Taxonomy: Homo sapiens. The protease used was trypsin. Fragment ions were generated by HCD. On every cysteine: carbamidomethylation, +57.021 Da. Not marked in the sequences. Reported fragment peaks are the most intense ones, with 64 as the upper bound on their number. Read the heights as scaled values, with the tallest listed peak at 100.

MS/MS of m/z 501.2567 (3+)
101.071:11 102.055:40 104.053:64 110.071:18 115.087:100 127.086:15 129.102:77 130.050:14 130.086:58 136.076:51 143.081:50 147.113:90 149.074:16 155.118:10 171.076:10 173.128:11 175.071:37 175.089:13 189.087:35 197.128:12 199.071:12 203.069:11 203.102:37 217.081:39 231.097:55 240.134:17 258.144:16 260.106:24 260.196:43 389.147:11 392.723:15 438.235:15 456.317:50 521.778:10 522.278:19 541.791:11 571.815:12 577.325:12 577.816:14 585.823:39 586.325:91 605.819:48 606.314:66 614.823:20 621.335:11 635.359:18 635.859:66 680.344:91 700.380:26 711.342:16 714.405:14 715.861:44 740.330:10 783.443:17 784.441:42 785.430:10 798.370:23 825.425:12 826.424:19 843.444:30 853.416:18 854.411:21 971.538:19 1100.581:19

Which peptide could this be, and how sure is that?
AAMQEKEEEPVIK
ID confidence: 99%

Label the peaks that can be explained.
101.071 -> immonium Q, 102.055 -> immonium E, 104.053 -> immonium M, 115.087 -> a2, 129.102 -> y1-H2O, 130.086 -> y1-NH3, 143.081 -> b2, 147.113 -> y1, 197.128 -> int. PV, 240.134 -> int. EK-H2O, 258.144 -> int. EK, 260.106 -> int. MQ, 260.196 -> y2, 389.147 -> int. MQE, 456.317 -> y4, 541.791 -> y9-H2O^2, 605.819 -> y10-H2O^2, 606.314 -> y10-NH3^2, 614.823 -> y10^2, 680.344 -> y11^2, 714.405 -> y6, 715.861 -> y12^2, 826.424 -> y7-NH3, 843.444 -> y7, 971.538 -> y8, 1100.581 -> y9

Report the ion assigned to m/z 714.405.
Peak at m/z 714.405, assigned y6: the last 6 residues (EEPVIK), charge 1+.

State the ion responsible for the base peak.
Ion: a2. m/z: 115.087. Corresponds to the first 2 residues (AA), charge 1+, minus CO.